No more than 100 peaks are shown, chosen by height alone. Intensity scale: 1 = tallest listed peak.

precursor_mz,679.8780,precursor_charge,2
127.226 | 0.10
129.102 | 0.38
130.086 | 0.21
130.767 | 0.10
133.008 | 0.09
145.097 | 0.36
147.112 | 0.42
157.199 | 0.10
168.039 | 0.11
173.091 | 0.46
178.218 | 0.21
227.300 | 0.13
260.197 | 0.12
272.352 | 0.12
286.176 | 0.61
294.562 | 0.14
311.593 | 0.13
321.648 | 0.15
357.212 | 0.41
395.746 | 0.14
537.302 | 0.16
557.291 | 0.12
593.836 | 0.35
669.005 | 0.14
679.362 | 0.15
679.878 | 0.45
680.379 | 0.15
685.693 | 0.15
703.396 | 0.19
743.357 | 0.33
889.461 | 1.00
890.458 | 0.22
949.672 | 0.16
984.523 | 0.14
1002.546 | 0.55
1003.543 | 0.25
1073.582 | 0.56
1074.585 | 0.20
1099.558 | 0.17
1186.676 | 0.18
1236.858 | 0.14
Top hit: TALALGQ(+0.98)KEDALK
How sure: very strong
Mods: deamidation on Q7
Monoisotopic mass: 1357.7453 Da
Mass error: -2.8 ppm
Bonds covered: 7 of 12
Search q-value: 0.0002
From protein: Tetratricopeptide TPR_2 repeat protein (Fjoh_0213, A5FNH4)
Protein positions: 221-233
Protein's organism: Flavobacterium johnsoniae
Order not shown by the fragments: T1-A2, G6-Q7, K8-A11
Peak labels: 147.112 -> y1, 260.197 -> y2, 703.396 -> y6, 889.461 -> y8, 1002.546 -> y9, 1073.582 -> y10, 1186.676 -> y11, 593.836 -> y11++, 173.091 -> b2, 286.176 -> b3, 357.212 -> b4, 1099.558 -> b11, 129.102 -> y1-H2O, 130.086 -> y1-NH3, 557.291 -> y5-H2O, 145.097 -> a2, 679.878 -> p++, 680.379 -> p++ iso1, 890.458 -> y8 iso1, 1003.543 -> y9 iso1, 1074.585 -> y10 iso1

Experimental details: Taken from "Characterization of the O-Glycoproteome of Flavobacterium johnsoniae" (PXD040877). Biological source: Flavobacterium johnsoniae UW101. Recorded for this sample: strain: UW101; extract: SDS-PAGE gel bands, trypsin digest. The protease used was trypsin. Source instrument: Orbitrap Fusion Lumos.